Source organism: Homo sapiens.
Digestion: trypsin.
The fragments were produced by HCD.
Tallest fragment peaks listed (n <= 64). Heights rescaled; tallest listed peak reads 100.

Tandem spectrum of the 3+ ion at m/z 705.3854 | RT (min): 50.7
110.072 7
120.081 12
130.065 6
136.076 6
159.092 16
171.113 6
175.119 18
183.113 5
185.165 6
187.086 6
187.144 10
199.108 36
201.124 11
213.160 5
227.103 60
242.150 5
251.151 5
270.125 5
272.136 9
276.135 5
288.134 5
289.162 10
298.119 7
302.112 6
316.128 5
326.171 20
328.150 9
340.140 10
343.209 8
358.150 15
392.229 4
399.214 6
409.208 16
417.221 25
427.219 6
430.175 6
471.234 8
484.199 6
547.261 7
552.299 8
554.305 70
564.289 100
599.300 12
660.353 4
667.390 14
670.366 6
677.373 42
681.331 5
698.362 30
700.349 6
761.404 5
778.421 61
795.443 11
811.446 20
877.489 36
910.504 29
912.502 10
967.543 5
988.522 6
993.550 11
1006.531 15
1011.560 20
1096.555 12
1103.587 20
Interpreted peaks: y4 = 564.289 | y6 = 778.421 | internal PE = 227.103 | y5 = 677.373 | y7 = 877.489 | internal TP = 199.108 | b6 = 698.362 | y3 = 417.221 | b7 = 811.446 | internal PEV = 326.171 | b9 = 1011.560 | y9 = 1103.587 | y1 = 175.119 | y8 = 1006.531 | b3 = 358.150 | b5 = 599.300 | Imm-F = 120.081 | internal VT = 201.124 | b9-H2O = 993.550 | y2 = 289.162 | b3-H2O = 340.140 | internal TPE = 328.150 | y2-NH3 = 272.136 | y9²⁺ = 552.299 | b4 = 471.234 | Imm-H = 110.072 | y4-NH3 = 547.261 | internal VTPE = 427.219 | y8-H2O = 988.522 | a6 = 670.366 | internal VL-CO = 185.165 | internal TP-CO = 171.113 | Imm-Y = 136.076 | internal VL = 213.160 | internal LQ = 242.150 | b6-NH3 = 681.331 | internal FQ = 276.135 | internal VT-H2O = 183.113 | internal HL = 251.151 | y5-NH3 = 660.353
Best match: GYHLQVLVTPEVTLFQNR
Estimated confidence: 99%
Other contenders: nothing close
Molecular formula: C97H152N26O27
Mass error: +1.1 ppm
Share of listed intensity explained: 72%
Protein match: Cell surface glycoprotein CD200 receptor 1 (CD200R1, Q8TD46)
Location: 167-184
Order not shown by the fragments: G1-H3, V8-T9